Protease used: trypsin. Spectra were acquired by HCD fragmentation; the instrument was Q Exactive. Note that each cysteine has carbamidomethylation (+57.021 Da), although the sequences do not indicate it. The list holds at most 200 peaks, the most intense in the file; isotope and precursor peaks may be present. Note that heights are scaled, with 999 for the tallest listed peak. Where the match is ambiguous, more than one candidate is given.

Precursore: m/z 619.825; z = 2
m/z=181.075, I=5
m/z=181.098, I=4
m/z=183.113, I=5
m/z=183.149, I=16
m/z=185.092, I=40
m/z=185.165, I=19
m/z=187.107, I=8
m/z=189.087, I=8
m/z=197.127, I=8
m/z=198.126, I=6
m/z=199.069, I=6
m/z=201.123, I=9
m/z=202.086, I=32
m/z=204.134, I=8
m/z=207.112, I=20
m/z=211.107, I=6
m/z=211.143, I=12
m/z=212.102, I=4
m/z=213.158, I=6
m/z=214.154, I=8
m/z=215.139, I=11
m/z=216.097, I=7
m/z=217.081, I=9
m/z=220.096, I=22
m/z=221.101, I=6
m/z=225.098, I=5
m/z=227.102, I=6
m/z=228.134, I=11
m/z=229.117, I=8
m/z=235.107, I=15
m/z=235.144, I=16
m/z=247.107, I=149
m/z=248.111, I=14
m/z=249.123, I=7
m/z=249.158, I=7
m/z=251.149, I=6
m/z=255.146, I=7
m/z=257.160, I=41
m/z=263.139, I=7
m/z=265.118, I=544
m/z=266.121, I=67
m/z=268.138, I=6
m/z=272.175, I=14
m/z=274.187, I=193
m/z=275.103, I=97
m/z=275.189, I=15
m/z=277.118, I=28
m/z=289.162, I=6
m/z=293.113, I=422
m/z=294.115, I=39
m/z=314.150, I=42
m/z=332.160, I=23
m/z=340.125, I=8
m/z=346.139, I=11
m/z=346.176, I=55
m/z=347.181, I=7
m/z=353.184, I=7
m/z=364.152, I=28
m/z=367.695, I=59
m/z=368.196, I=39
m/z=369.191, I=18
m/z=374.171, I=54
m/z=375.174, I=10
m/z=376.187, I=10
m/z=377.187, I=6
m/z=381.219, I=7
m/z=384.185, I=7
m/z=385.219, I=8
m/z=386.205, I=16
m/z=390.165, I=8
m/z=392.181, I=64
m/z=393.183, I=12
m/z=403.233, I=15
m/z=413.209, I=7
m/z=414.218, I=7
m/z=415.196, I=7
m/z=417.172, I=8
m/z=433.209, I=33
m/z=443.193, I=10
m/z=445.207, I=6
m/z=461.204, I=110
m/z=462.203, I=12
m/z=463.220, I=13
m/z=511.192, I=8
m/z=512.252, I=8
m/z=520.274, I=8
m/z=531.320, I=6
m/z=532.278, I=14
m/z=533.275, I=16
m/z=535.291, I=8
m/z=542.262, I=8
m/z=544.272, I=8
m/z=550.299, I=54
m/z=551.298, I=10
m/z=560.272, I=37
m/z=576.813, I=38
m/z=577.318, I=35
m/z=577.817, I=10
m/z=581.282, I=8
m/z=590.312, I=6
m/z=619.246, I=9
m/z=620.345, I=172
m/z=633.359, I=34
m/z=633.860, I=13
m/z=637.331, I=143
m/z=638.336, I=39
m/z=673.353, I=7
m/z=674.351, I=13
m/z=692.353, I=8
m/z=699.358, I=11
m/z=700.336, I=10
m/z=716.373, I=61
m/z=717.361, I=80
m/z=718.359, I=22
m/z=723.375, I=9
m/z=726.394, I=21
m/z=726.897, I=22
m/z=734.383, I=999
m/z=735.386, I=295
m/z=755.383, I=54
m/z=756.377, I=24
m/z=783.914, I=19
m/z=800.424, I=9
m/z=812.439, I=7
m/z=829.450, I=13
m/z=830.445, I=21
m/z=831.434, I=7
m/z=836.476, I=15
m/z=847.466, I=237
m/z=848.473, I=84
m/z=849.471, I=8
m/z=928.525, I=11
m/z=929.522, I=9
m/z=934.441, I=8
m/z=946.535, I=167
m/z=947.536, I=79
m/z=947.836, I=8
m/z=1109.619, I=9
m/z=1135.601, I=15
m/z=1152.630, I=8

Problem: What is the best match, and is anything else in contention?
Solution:
* EYVLPSFEVR (confidence 99%)

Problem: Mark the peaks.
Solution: 274.187 y2; 403.233 y3; 550.299 y4; 637.331 y5; 734.383 y6; 367.695 y6++; 847.466 y7; 946.535 y8; 293.113 b2; 392.181 b3; 257.160 y2-NH3; 385.219 y3-H2O; 386.205 y3-NH3; 533.275 y4-NH3; 716.373 y6-H2O; 717.361 y6-NH3; 829.450 y7-H2O; 830.445 y7-NH3; 928.525 y8-H2O; 275.103 b2-H2O; 374.171 b3-H2O; 265.118 a2; 183.149 internal LP-CO; 185.092 internal PS; 185.165 internal VL-CO; 201.123 internal EV-CO; 207.112 internal SF-CO; 211.107 internal EV-H2O; 211.143 internal LP; 213.158 internal VL; 229.117 internal EV; 235.107 internal SF; 235.144 internal YV-CO; 249.123 internal FE-CO; 263.139 internal YV; 277.118 internal FE; 314.150 internal PSF-H2O; 332.160 internal PSF; 346.139 internal SFE-H2O; 364.152 internal SFE; 376.187 internal FEV; 461.204 internal PSFE; 463.220 internal SFEV; 560.272 internal PSFEV; 266.121 a2 M+1; 275.189 y2 M+1; 294.115 b2 M+1; 368.196 y6++ M+1; 375.174 b3-H2O M+1; 393.183 b3 M+1; 462.203 internal PSFE M+1; 551.298 y4 M+1; 638.336 y5 M+1; 718.359 y6-NH3 M+1; 735.386 y6 M+1; 848.473 y7 M+1; 849.471 y7 M+2; 929.522 y8-H2O M+1; 947.536 y8 M+1

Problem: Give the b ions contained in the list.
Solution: b2 and b3.